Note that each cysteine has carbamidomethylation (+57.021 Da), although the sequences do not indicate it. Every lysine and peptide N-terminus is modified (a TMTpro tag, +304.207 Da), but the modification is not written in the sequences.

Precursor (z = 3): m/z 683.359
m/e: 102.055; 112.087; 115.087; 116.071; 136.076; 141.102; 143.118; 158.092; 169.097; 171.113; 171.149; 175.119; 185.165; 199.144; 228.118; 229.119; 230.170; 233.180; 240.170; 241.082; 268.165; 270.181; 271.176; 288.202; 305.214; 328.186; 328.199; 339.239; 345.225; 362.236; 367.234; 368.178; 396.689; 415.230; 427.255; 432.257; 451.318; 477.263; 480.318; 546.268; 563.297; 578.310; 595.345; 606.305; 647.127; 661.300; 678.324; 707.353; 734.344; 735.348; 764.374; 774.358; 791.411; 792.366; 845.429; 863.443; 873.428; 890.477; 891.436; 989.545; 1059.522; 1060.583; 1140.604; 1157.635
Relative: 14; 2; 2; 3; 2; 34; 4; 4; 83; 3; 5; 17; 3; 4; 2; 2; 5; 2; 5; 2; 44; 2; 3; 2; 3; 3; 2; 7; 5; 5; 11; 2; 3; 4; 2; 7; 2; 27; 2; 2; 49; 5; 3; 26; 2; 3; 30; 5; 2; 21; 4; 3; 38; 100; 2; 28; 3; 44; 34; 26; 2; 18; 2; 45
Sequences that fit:
- GDEEGVPAVVIDMSGLR, probability 99%
Mods: only the fixed ones
Formula: C81[13C]7H147N21[15N]2O30S
Matched intensity: 94%
Bond coverage: 16 of 16
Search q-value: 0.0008
Source protein: Plastin-2 (LCP1, P13796)
Residues: 310-326
Ion assignments:
102.06	immonium E
112.09	immonium R-NH3
141.10	PA-CO internal
143.12	AV-CO internal
158.09	y1-NH3
169.10	PA internal
171.11	AV internal
171.15	VV-CO internal
175.12	y1
199.14	VV internal
229.12	ID internal
268.17	VPA internal
270.18	AVV internal
271.18	y2-NH3
288.20	y2
305.21	tag ion
328.19	VID internal
328.20	y3-NH3
345.23	y3
362.24	b1
367.23	VPAV internal
415.23	y4-NH3
427.26	VVID internal
432.26	y4
477.26	b2
480.32	PAVVI internal
546.27	y5-NH3
563.30	y5
578.31	a3
595.35	PAVVID internal
606.31	b3
661.30	y6-NH3
678.32	y6
707.35	a4
735.35	b4
764.37	a5
774.36	b5-H2O
791.41	y7
792.37	b5
863.44	a6
873.43	b6-H2O
890.48	y8
891.44	b6
989.55	y9
1059.52	b8
1060.58	y10
1157.64	y11

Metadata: The sample was prepared from Homo sapiens. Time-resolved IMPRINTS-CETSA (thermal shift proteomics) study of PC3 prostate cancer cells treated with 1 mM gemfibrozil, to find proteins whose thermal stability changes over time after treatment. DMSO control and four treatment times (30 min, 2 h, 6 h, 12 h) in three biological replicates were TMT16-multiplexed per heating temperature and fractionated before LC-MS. Proteins were digested with trypsin. Peptides were fragmented with HCD and the spectra were recorded on Q Exactive.